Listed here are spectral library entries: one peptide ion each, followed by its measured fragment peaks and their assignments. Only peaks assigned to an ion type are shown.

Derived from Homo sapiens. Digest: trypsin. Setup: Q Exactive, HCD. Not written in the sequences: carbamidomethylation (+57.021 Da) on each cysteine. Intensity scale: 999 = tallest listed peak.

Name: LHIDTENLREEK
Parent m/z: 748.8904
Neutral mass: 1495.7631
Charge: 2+
Product m/z    Height         Annotation
--------------------------------------------
110.071        138            immonium H
129.102        54             y1-H2O
223.155        233            a2
251.150        999            b2
364.234        234            b3
366.177        32             internal HID
479.260        71             b4
561.298        35             y4
623.816        64             y10++
675.835        35             b11++
683.340        41             y11-H2O++
692.346        440            y11++
739.882        56             p-H2O++
740.381        57             p-NH3++
788.426        67             y6
917.468        72             y7
1018.514       281            y8
1115.530       43             y9-H2O
1116.522       65             y9-NH3
1133.542       617            y9
1228.613       54             y10-H2O
1229.608       63             y10-NH3
1246.626       928            y10
Chance of being right: 99%

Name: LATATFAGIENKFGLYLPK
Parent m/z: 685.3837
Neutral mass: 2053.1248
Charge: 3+
Product m/z    Height         Annotation
--------------------------------------------
120.081        270            immonium F
129.102        613            y1-H2O
136.076        220            immonium Y
145.097        141            internal AT-CO
147.113        164            y1
157.134        514            a2
171.113        75             internal GI
173.092        164            internal AT
185.129        430            b2
221.128        90             internal TF-CO
226.155        163            y2-H2O
244.166        999            y2
249.123        70             internal TF
268.166        130            b3-H2O
286.176        123            b3
357.250        116            y3
689.890        123            y12++
690.420        96             y6
725.408        148            y13++
798.942        125            y14++
837.486        200            y7
849.466        159            y15++
849.966        193            y15++ isotope
884.981        77             y16++
1208.665       169            y10
1378.771       126            y12
1449.813       78             y13
Chance of being right: 99%